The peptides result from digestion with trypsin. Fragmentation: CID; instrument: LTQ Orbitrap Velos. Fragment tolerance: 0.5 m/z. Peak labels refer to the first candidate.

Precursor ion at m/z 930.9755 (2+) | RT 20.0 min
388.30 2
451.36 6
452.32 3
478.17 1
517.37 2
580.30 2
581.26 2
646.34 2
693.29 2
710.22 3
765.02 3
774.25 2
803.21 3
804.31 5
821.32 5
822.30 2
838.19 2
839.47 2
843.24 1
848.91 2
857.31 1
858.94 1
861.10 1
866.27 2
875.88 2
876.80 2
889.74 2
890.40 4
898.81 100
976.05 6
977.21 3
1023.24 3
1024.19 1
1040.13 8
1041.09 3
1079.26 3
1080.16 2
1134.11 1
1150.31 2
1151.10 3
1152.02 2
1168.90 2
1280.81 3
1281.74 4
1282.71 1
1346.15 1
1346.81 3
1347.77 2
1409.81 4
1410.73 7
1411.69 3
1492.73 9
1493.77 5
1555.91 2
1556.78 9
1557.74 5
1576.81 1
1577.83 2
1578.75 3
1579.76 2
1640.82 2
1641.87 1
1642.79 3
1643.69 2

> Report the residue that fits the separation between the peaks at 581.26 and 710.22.
Here the gap is 128.96, a match for glutamate (E) with its residue mass of 129.04.

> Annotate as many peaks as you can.
y1+ at 451.36, y2+ at 580.30, y8+ at 1280.81, y9+ at 1409.81, b2+ at 581.26, b3+ at 710.22, b8+ at 1281.74, b9+ at 1410.73, b4-NH3+ at 821.32, b4-NH3+ isotope at 822.30, b8+ isotope at 1282.71, b9+ isotope at 1411.69

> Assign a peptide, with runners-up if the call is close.
[iTRAQ8plex]-M[Oxidation]EEQSDQLEK[iTRAQ8plex], probability 0.99

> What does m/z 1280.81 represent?
The m/z 1280.81 peak is y8+, meaning the last 8 residues (EQSDQLEK), charge 1+.

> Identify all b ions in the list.
b2, b3, b8 and b9.

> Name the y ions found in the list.
y1, y2, y8 and y9.